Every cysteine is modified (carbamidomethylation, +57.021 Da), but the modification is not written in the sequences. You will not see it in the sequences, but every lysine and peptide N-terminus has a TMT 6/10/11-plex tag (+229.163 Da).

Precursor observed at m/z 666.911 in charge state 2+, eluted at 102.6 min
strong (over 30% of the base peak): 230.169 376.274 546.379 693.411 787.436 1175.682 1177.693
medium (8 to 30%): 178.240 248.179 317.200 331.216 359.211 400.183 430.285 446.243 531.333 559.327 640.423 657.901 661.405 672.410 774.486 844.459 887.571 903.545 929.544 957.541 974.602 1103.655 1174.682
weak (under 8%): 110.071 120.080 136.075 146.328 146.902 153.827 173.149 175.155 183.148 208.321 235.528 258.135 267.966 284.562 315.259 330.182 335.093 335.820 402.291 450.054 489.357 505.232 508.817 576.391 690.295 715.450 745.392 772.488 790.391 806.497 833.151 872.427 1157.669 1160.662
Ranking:
1. ESILDGLK: tentative
2. ESLIDGIK: tentative
The sequence fits with Ile and with Leu.
Observed mass: 1331.807 Da
Labelled peaks for the first candidate: {"y_1": 376.274, "y_2": 489.357, "y_3": 546.379, "y_4": 661.405, "y_5": 774.486, "y_6": 887.571, "y_7": 974.602, "b_1": 359.211, "b_2": 446.243, "b_3": 559.327, "b_4": 672.410, "b_5": 787.436, "b_6": 844.459, "b_7": 957.541, "a_1": 331.216, "a_3": 531.333, "a_7": 929.544, "parent-H2O 2+": 657.901, "whole tag": 230.169}

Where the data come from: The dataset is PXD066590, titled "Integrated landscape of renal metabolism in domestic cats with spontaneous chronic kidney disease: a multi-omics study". Sample: Felis catus. The sample: material: kidney cortex. Protein digestion was performed with trypsin. MS/MS acquired on Orbitrap Fusion Lumos.